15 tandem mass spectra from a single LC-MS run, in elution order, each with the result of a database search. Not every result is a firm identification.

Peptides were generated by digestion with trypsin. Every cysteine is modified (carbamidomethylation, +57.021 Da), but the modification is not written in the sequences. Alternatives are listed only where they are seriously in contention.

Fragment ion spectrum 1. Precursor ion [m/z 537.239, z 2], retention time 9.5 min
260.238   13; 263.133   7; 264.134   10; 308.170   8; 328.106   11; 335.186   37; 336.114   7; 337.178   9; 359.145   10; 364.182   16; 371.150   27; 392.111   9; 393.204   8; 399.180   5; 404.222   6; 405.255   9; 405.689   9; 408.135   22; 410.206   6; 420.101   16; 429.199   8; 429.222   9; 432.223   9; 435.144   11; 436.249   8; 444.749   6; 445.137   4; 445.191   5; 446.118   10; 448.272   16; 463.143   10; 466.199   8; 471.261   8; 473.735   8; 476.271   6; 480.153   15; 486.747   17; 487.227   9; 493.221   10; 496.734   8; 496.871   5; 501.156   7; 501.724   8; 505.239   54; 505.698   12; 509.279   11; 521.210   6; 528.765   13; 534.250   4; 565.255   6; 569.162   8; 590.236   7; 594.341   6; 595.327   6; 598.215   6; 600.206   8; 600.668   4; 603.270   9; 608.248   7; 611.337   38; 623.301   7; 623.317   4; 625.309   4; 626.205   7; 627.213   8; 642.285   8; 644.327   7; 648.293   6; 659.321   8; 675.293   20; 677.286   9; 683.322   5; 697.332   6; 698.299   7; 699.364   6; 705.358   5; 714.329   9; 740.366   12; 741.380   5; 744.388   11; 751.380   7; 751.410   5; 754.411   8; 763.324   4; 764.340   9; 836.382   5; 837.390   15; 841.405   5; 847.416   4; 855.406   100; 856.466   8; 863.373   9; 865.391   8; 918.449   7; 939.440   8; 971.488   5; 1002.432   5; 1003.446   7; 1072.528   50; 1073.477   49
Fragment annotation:
335.186 y3
364.182 internal YLS
392.111 internal M[+15.9949]DE
408.135 internal DEY
445.137 b4-H2O
448.272 y4
463.143 b4
493.221 y8-NH3(2+)
501.724 y8(2+)
505.239 parent-CH4SO(2+)
598.215 a5
611.337 y5
626.205 b5
675.293 b6-CH4SO
740.366 y6
837.390 y7-H2O
855.406 y7
863.373 b8-CH4SO
1002.432 y8
1073.477 parent
Best candidate: AM[+15.9949]DEYLSTK - high, 99%
Observed mass: 1072.463 Da

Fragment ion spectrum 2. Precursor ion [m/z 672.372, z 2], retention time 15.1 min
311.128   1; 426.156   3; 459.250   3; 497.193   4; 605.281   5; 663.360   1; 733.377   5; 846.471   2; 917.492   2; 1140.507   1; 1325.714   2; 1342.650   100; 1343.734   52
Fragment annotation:
663.360 parent-H2O(2+)
1343.734 parent
Best candidate: VQRPLWASTGTK - low, 60%; or something else - low, 40%
Observed mass: 1342.729 Da

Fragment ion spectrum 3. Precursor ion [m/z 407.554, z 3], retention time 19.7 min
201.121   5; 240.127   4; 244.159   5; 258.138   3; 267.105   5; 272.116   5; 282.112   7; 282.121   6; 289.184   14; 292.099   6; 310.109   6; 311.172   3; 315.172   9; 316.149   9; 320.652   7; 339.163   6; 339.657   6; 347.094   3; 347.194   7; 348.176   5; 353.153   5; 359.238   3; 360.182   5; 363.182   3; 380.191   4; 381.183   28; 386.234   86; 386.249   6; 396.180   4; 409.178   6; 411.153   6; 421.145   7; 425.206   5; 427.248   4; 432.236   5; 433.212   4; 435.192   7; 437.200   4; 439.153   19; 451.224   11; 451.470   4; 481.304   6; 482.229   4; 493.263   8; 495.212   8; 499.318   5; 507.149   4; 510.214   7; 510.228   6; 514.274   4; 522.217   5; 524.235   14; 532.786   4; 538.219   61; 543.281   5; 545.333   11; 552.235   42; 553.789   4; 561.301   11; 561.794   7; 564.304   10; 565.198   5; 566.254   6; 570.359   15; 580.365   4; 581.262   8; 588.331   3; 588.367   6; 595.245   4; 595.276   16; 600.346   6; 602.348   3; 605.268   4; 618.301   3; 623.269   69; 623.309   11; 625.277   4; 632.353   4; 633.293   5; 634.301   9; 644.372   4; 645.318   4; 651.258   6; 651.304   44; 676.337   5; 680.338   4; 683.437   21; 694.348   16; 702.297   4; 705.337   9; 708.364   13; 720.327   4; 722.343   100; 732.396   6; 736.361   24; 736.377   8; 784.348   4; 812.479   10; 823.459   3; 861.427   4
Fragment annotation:
201.121 y2-NH3
289.184 y3
310.109 internal GDH
380.191 internal HEL
381.183 a4
386.234 y4
409.178 b4
427.248 internal ELAI
439.153 internal GDHE
451.224 internal HELA
495.212 internal DHEL
499.318 y5
510.228 a5
532.786 y10(2+)
538.219 b5
561.301 y11(2+)
570.359 y6
623.309 a6
633.293 b6-H2O
651.304 b6
683.437 y7
694.348 a7
722.343 b7
812.479 y8
Best candidate: VGDHELAIPAAK - high, 99%
Observed mass: 1219.640 Da

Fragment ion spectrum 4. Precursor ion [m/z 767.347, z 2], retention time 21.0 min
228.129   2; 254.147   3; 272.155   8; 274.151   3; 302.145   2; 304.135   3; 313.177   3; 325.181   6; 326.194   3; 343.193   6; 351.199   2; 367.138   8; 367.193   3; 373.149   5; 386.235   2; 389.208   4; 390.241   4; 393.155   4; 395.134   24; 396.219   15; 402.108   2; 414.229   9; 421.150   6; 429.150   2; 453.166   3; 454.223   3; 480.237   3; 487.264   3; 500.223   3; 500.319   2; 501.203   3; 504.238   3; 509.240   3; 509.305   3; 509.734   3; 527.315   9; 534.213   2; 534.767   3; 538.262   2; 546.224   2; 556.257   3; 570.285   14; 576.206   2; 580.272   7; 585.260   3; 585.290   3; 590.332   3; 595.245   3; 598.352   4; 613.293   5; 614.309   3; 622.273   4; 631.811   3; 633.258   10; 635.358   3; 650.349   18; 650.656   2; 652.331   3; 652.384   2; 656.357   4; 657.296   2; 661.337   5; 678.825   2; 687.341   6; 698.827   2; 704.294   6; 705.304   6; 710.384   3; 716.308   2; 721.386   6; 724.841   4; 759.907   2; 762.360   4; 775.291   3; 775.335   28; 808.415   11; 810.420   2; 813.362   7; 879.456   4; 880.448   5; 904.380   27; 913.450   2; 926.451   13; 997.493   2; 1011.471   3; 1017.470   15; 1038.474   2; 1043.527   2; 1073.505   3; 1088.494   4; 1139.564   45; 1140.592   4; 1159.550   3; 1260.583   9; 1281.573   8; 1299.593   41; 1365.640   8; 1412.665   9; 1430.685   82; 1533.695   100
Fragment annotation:
367.138 a3
390.241 y3
395.134 b3
421.150 internal CPY
504.238 internal PYKD
570.285 y10(2+)
650.349 y5
721.386 y6
808.415 y7
879.456 y8
1139.564 y10
1281.573 y11-H2O
1299.593 y11
1533.695 parent
Best candidate: SFCPYASAPYKDK - high, 99%
Observed mass: 1532.679 Da

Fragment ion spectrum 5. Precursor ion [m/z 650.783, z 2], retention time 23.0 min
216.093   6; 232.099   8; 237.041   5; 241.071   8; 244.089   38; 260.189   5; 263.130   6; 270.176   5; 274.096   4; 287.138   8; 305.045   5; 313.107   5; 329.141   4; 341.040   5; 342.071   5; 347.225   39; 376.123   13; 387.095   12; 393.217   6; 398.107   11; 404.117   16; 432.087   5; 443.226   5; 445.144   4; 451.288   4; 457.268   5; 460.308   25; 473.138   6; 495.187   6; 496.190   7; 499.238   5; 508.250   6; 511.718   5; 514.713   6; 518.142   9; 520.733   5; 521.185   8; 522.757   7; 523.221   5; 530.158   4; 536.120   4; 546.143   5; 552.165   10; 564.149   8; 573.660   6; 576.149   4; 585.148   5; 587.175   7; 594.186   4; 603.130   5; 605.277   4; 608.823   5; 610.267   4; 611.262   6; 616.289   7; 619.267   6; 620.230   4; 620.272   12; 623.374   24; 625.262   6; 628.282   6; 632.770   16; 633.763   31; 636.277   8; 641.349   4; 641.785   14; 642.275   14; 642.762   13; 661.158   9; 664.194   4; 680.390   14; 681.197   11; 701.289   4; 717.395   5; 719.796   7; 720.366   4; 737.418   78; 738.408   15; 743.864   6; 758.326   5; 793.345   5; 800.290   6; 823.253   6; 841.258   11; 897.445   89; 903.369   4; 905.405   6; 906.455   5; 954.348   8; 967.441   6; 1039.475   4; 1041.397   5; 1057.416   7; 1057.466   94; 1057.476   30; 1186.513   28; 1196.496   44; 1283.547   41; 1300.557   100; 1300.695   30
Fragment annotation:
216.093 a2
244.089 b2
347.225 y3
376.123 a3
387.095 b3-NH3
404.117 b3
460.308 y4
520.733 y9-NH3(2+)
546.143 b4-H2O
564.149 b4
623.374 y5
641.785 parent-H2O(2+)
642.275 parent-NH3(2+)
661.158 b6-NH3
680.390 y6
737.418 y7
823.253 b7-H2O
841.258 b7
897.445 y8
954.348 b8
1039.475 y9-H2O
1057.476 y9
1186.513 y10
1300.557 parent
Best candidate: NECCGGYISLK - high, 99%
Observed mass: 1299.551 Da

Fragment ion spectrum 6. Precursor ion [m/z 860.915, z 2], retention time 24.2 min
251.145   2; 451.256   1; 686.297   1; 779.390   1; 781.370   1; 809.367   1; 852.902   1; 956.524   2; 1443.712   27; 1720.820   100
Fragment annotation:
779.390 y14(2+)
956.524 y8
1443.712 y13
1720.820 parent
Best candidate: YNPSSDTPTHAVLYR - low, 60%; or something else - low, 40%
Observed mass: 1719.815 Da

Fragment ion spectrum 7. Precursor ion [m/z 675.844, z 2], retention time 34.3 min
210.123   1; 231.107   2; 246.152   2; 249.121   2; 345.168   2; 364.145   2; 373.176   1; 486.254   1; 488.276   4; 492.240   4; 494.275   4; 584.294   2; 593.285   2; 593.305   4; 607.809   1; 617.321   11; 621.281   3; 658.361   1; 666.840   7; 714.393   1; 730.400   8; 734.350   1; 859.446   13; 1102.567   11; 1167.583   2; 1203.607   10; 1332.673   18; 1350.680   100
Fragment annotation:
231.107 b2-H2O
246.152 y2
249.121 b2
364.145 b3
486.254 internal DKEI
488.276 y4
492.240 b4
494.275 y8(2+)
593.285 a5
593.305 y10-H2O(2+)
617.321 y5
621.281 b5
666.840 parent-H2O(2+)
730.400 y6
734.350 b6
859.446 y7
1102.567 y9
1203.607 y10
1350.680 parent
Best candidate: FTDKEIEELAR - high, 99%
Observed mass: 1349.673 Da

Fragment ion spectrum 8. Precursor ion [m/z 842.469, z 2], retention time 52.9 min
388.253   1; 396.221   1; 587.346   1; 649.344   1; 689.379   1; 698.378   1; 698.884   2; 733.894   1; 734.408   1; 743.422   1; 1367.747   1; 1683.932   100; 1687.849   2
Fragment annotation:
388.253 y4
396.221 b5-H2O
587.346 y6
689.379 b14-H2O(2+)
698.378 b14(2+)
698.884 b14(2+) iso1
733.894 b15(2+)
734.408 y14-NH3(2+)
1683.932 parent
Best candidate: GAATIVEAIRDAQVAAK - fairly high, 90%
Observed mass: 1682.923 Da

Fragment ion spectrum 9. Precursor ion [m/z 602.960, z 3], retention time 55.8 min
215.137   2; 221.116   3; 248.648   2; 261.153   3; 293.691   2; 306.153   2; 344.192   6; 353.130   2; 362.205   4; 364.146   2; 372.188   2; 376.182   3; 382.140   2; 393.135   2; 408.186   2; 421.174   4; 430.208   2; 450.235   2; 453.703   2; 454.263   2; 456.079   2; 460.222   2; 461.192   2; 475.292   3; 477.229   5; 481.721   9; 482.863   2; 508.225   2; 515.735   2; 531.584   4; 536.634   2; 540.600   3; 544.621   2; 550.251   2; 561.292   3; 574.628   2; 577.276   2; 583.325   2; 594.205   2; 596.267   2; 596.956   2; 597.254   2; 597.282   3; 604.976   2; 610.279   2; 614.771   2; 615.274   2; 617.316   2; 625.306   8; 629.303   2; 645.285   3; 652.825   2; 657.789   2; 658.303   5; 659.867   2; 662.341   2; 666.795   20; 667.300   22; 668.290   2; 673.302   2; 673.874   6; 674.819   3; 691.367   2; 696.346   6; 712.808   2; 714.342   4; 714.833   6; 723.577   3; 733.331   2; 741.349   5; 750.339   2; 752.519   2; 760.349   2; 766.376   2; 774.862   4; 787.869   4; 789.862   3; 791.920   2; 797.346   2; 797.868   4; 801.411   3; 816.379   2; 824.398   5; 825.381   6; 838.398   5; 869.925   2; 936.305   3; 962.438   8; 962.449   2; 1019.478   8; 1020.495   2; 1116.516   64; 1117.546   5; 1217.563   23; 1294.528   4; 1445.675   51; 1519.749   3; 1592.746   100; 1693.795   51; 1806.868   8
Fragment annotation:
215.137 b2
306.153 y2
344.192 b3-H2O
362.205 b3
376.182 internal FLD
460.222 y4-H2O
475.292 b4
477.229 internal TFLD
481.721 y8(2+)
531.584 y14(3+)
550.251 y10-NH3(2+)
596.956 parent-H2O(3+)
597.282 parent-NH3(3+)
625.306 y5
657.789 y12-H2O(2+)
658.303 y12-NH3(2+)
666.795 y12(2+)
667.300 y12(2+) iso1
691.367 b6
696.346 y6
714.342 y13-H2O(2+)
714.833 y13-NH3(2+)
787.869 y14-H2O(2+)
825.381 y7
838.398 y15-H2O(2+)
962.449 y8
1019.478 y9
1116.516 y10
1217.563 y11
1445.675 y13
1592.746 y14
1693.795 y15
1806.868 parent
Best candidate: ITFLDTPGHEAFTAMR - high, 99%
Observed mass: 1805.858 Da

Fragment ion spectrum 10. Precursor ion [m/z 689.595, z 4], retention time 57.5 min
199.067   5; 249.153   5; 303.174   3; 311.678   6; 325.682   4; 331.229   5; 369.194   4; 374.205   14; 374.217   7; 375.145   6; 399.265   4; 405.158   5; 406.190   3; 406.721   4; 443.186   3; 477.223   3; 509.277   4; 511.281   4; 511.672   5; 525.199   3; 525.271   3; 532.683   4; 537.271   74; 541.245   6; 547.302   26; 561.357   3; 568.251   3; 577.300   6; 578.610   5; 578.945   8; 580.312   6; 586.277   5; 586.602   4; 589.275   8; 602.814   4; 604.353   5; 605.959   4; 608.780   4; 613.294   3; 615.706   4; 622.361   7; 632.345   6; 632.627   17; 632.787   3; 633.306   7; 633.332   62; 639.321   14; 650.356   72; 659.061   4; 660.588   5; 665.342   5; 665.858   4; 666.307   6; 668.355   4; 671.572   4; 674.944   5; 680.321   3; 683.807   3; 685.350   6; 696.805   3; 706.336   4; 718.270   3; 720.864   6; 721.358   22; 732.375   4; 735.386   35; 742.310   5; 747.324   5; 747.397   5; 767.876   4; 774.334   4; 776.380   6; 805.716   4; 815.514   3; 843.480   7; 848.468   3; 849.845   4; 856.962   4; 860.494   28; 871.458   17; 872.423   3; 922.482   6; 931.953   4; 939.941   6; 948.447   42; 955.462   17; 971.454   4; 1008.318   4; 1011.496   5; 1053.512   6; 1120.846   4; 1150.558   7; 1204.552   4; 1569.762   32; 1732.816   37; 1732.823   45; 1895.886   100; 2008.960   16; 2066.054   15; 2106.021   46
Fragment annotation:
325.682 b6(2+)
331.229 y3
374.205 b7(2+)
405.158 internal TSTD
509.277 a5
537.271 b5
547.302 y5
622.361 a6
632.345 b6-H2O
632.627 y16(3+)
633.332 b6-NH3
639.321 y12(2+)
650.356 b6
666.307 internal PIYYE
685.350 parent-NH3(4+)
720.864 y13(2+)
735.386 y7
747.397 b7
776.380 y14-H2O(2+)
843.480 b8-NH3
848.468 y8
860.494 b8
939.941 y16-NH3(2+)
948.447 y16(2+)
1053.512 y18(2+)
1204.552 b21-NH3(2+)
1569.762 y14
1732.823 y15
1895.886 y16
2008.960 y17
2106.021 y18
Best candidate: THLANLPIYYEYKEDGITSTDAIK - high, 99%
Observed mass: 2754.351 Da

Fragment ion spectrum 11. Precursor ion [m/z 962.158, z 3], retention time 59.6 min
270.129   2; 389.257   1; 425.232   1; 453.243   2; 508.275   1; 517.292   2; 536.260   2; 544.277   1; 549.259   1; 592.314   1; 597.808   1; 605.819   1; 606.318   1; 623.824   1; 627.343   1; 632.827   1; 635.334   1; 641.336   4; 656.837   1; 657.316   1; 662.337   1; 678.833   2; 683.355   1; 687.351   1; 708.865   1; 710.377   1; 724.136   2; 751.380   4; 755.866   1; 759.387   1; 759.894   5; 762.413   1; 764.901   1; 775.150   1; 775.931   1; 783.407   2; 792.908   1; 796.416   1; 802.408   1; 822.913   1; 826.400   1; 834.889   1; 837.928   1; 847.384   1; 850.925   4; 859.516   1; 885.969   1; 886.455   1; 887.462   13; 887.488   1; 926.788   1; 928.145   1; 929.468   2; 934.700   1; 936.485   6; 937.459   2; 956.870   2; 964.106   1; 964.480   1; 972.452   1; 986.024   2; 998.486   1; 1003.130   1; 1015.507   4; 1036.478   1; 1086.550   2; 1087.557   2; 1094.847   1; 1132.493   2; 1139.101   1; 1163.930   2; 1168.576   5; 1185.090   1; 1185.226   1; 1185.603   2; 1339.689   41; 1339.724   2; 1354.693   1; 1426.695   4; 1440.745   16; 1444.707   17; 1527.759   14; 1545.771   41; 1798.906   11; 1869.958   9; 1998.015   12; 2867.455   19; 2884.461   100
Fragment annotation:
425.232 b4
453.243 internal PGVAQ
508.275 y8(2+)
517.292 y4
605.819 b11(2+)
606.318 b11(2+) iso1
632.827 b12-NH3(2+)
641.336 b12(2+)
802.408 y14(2+)
837.928 y15(2+)
885.969 y16-NH3(2+)
887.462 y7
929.468 y17-NH3(2+)
986.024 y18-NH3(2+)
998.486 y8-NH3
1015.507 y8
1086.550 y9
1087.557 y9 iso1
1339.689 y12
1426.695 b13-H2O
1440.745 y13
1444.707 b13
1527.759 b14-H2O
1545.771 b14
1798.906 b17
1869.958 b18
1998.015 b19
2884.461 parent
Best candidate: VPVENKDDLSLAYTPGVAQPCLEIQK - fairly high, 90%
Observed mass: 2883.452 Da

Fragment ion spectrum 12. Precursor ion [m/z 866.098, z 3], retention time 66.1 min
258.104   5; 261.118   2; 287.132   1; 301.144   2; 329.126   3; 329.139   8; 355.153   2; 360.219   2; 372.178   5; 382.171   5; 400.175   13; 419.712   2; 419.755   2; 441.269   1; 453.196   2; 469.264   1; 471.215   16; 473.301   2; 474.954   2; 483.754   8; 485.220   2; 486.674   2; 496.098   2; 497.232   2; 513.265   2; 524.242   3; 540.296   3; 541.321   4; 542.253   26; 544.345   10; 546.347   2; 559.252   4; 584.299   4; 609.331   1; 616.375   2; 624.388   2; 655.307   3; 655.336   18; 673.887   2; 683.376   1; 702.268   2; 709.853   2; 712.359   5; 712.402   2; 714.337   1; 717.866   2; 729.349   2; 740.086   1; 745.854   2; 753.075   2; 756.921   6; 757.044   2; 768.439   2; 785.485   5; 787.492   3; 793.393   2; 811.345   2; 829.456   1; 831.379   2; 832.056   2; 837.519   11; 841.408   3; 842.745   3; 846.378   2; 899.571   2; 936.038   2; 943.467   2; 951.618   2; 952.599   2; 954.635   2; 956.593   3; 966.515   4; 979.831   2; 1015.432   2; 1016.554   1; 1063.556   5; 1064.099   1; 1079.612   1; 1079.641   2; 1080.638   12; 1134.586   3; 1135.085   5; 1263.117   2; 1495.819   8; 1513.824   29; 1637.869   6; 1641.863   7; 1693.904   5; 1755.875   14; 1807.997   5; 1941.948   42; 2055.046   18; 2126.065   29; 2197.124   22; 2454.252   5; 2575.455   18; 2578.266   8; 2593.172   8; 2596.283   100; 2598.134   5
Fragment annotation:
258.104 b3
329.139 b4
382.171 b5-H2O
400.175 b5
471.215 b6
483.754 y9(2+)
524.242 b7-H2O
540.296 y10(2+)
542.253 b7
655.336 b8
712.359 b9
793.393 y14(2+)
841.408 b10
966.515 y9
1063.556 y20(2+)
1079.612 y10
1134.586 y22(2+)
1135.085 y22(2+) iso1
1263.117 y25(2+)
1755.875 y16
1941.948 y18
2055.046 y19
2126.065 y20
2197.124 y21
2454.252 y24
2596.283 parent
Best candidate: AADAAAAIGEGLQAFCIPGSVADHRK - high, 99%
Observed mass: 2595.272 Da

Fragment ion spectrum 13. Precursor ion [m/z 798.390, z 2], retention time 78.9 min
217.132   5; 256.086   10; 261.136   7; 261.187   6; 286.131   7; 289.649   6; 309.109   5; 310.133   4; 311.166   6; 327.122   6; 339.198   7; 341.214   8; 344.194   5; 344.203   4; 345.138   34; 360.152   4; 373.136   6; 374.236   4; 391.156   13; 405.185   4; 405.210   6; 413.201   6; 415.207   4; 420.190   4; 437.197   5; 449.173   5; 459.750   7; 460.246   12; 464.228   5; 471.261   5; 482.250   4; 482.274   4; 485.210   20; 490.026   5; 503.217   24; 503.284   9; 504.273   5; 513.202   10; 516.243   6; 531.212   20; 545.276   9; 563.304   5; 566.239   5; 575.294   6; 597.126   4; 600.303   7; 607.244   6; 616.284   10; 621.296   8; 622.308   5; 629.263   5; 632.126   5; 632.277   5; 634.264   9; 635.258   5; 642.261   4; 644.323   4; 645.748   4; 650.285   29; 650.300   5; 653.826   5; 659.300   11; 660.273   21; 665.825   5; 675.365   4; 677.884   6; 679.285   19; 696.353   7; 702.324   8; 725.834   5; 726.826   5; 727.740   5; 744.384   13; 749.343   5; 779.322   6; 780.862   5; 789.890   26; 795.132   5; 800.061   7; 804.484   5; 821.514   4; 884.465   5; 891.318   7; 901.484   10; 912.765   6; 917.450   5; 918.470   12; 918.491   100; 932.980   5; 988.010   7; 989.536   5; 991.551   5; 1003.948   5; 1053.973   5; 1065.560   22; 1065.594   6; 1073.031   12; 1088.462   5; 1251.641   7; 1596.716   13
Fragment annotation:
344.194 internal PFV
345.138 b4
459.750 y8(2+)
513.202 b5-H2O
531.212 b5
575.294 y5
659.300 internal PFVEAD
660.273 b6-H2O
696.353 y12-H2O(2+)
918.491 y8
1065.560 y9
1251.641 y10
Best candidate: ADGTWFPFVEADIK - fairly high, 90%
Observed mass: 1594.765 Da

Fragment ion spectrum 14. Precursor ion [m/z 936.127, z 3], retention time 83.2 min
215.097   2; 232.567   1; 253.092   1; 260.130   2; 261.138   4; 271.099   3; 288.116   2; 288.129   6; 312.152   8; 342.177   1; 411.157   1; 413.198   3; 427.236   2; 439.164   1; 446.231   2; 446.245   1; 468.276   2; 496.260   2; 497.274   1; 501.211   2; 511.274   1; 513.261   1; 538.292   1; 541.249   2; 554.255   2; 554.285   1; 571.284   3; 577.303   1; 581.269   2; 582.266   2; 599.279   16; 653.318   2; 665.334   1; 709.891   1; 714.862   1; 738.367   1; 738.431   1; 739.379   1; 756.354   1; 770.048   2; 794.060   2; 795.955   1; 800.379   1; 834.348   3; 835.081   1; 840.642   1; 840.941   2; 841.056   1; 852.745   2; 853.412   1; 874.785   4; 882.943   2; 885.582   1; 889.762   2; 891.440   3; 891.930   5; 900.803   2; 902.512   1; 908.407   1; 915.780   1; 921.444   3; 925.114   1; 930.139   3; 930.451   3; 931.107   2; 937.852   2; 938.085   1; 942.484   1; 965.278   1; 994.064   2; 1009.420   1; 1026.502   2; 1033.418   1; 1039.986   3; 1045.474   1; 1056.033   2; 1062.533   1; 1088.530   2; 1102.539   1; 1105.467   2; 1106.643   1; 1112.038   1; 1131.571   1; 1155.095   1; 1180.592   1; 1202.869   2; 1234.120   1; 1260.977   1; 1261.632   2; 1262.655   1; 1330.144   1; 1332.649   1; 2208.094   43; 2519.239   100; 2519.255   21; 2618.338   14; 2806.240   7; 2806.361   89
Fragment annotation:
288.129 b2
312.152 internal PDV
427.236 internal VPMV
571.284 a5
581.269 b5-H2O
599.279 b5
882.943 y15-NH3(2+)
891.440 y15(2+)
921.444 b16(2+)
930.139 parent-H2O(3+)
930.451 parent-NH3(3+)
1056.033 y18(2+)
1102.539 y9
2208.094 y19
2519.255 y22
2806.361 parent
Best candidate: WTPDVPMVVPEINPEHFDVIESQK - fairly high, 90%
Observed mass: 2805.359 Da

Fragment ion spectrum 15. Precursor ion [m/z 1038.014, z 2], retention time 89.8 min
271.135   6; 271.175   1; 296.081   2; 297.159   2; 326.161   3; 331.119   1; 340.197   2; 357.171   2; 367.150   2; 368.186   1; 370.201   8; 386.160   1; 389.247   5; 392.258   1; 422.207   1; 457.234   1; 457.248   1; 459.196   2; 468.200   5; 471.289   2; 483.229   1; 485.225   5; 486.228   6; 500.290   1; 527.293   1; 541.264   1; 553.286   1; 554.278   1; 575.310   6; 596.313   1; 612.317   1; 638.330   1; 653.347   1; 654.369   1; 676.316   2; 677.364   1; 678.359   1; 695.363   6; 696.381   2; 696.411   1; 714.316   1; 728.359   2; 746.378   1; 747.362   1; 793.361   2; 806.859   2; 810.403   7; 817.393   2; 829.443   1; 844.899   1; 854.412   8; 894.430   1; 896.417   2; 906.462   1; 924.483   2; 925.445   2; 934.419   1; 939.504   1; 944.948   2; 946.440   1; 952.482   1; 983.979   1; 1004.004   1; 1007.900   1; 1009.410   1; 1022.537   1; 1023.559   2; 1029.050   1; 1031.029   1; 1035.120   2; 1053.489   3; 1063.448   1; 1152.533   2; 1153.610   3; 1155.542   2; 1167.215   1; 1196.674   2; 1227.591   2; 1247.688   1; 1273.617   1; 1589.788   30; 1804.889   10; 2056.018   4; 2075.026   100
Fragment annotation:
271.135 b3
271.175 y2-NH3
370.201 b4
389.247 y3
457.234 a5
468.200 b5-NH3
485.225 b5
575.310 y5
677.364 b7-H2O
678.359 b7-NH3
695.363 b7
747.362 y13(2+)
793.361 b8-NH3
810.403 b8
844.899 y15-NH3(2+)
894.430 y16-NH3(2+)
906.462 b9-NH3
952.482 y17(2+)
1022.537 b10
1053.489 y9
1152.533 y10
1804.889 y16
Best candidate: GNVVDPLDIVEEYGADTLR - fairly high, 90%
Observed mass: 2074.013 Da